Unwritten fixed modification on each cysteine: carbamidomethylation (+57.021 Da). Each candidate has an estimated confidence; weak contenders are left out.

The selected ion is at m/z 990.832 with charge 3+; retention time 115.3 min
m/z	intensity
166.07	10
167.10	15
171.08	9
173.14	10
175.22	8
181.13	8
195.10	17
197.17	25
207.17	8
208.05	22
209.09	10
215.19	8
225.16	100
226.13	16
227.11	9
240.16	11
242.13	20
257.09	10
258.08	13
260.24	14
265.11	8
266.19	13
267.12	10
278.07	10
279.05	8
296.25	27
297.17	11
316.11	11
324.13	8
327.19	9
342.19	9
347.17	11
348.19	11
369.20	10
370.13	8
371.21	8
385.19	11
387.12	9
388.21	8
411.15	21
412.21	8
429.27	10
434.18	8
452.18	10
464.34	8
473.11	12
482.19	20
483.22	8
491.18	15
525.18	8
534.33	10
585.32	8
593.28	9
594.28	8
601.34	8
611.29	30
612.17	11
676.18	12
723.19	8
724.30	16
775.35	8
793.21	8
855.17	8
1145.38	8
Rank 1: SHADAELKEYLQQLGEHQTTSIGSSLK (high, 90%)
Mods: none
Molecular formula: C127H204N36O46
Matched intensity: 40%
Backbone bonds with an ion: 11 of 26
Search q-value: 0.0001
Species: Escherichia coli
Stretches of unproven order: S1-H2, K8-Q12, Q13-I22, L26-K27
Peak identities:
166.07	10	unknown
167.10	15	unknown
171.08	9	unknown
173.14	10	unknown
175.22	8	unknown
181.13	8	unknown
195.10	17	unknown
197.17	25	unknown
207.17	8	b2-H2O
208.05	22	unknown
209.09	10	unknown
215.19	8	unknown
225.16	100	b2
226.13	16	unknown
227.11	9	unknown
240.16	11	unknown
242.13	20	unknown
257.09	10	unknown
258.08	13	unknown
260.24	14	y2
265.11	8	unknown
266.19	13	unknown
267.12	10	unknown
278.07	10	b3-H2O
279.05	8	unknown
296.25	27	b3
297.17	11	unknown
316.11	11	unknown
324.13	8	unknown
327.19	9	unknown
342.19	9	unknown
347.17	11	y3
348.19	11	unknown
369.20	10	unknown
370.13	8	unknown
371.21	8	unknown
385.19	11	unknown
387.12	9	unknown
388.21	8	unknown
411.15	21	b4
412.21	8	unknown
429.27	10	unknown
434.18	8	y4
452.18	10	unknown
464.34	8	b5-H2O
473.11	12	unknown
482.19	20	b5
483.22	8	b5 13C
491.18	15	y5
525.18	8	unknown
534.33	10	unknown
585.32	8	unknown
593.28	9	b6-H2O
594.28	8	unknown
601.34	8	unknown
611.29	30	b6
612.17	11	b6 13C
676.18	12	unknown
723.19	8	unknown
724.30	16	b7
775.35	8	y8-NH3
793.21	8	y15++
855.17	8	unknown
1145.38	8	unknown

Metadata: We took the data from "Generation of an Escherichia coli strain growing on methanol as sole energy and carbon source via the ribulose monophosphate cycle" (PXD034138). Source species: Escherichia coli. Sample conditions: material: cells. The peptides result from digestion with trypsin. Data were collected on Orbitrap Fusion Lumos. Fragment tolerance: 0.5 m/z.